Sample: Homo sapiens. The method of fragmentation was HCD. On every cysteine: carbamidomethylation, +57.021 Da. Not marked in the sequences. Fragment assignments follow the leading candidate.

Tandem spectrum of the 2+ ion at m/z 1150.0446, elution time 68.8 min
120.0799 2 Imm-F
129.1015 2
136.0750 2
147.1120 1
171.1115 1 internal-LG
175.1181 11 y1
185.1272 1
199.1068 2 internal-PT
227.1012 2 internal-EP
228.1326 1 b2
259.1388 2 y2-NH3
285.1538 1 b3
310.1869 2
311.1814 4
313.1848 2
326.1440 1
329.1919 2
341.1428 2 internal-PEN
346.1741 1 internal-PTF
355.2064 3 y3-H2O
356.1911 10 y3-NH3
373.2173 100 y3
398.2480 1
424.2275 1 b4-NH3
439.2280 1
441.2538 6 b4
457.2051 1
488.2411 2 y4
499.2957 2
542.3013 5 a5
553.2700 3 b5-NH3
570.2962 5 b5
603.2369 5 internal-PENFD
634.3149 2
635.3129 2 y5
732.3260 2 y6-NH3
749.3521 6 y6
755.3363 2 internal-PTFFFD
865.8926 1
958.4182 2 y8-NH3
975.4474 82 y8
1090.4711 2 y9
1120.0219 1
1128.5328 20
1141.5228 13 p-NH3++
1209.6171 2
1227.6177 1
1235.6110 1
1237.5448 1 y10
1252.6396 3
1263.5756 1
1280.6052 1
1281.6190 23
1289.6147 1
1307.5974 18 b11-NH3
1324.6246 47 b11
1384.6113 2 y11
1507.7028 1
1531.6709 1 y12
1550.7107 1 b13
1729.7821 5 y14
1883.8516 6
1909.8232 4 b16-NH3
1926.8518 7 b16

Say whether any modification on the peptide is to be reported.
Yes, record carbamylation on the N-terminus.

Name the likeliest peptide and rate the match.
(carb)-ALGREPTFFFDPENFDPTR, probability 99%

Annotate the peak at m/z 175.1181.
Ion y1 is the peak at m/z 175.1181: the last residue (R), charge 1+.

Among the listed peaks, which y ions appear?
y1, y3, y4, y5, y6, y8, y9, y10, y11, y12 and y14.